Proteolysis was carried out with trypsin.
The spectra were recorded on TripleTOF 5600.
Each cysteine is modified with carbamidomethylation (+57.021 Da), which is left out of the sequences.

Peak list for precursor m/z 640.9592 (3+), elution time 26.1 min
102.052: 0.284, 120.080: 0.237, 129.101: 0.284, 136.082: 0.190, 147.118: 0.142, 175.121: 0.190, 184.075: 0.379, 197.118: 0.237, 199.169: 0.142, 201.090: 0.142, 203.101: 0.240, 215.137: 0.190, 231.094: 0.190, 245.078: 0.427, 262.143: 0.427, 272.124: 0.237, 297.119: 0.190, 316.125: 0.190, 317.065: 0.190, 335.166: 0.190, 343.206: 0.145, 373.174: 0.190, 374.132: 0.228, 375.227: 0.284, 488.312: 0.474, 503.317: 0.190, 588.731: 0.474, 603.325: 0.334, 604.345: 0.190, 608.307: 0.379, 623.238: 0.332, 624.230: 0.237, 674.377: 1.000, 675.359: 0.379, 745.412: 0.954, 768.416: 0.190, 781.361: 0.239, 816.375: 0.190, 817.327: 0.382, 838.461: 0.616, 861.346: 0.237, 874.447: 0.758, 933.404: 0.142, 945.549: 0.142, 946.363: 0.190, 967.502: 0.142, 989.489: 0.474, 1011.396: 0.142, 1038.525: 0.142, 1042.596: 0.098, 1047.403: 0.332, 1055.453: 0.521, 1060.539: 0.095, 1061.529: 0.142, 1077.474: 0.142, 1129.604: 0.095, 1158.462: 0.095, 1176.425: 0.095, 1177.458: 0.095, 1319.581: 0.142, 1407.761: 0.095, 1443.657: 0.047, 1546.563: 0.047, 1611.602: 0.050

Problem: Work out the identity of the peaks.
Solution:
262.14	y2
375.23	y3
488.31	y4
603.33	y5
674.38	y6
745.41	y7
874.45	y8
989.49	y9
781.36	y14++
231.09	b2
861.35	b7
1047.40	b9
588.73	b10++
1158.46	b10-H2O
203.10	a2
272.12	internal-EAA
373.17	internal-EKD

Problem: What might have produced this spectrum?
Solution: TEEKDEEADEAADLLDK, firm, 99%

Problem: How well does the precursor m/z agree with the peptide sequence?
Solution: Expected m/z 640.9567; deviation +3.8 ppm.

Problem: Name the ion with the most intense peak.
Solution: The ion at m/z 674.377 is y6, corresponding to the last 6 residues (ADLLDK), charge 1+.

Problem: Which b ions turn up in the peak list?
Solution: b2, b7, b9 and b10.

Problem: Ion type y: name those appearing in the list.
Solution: y2, y3, y4, y5, y6, y7, y8, y9 and y14.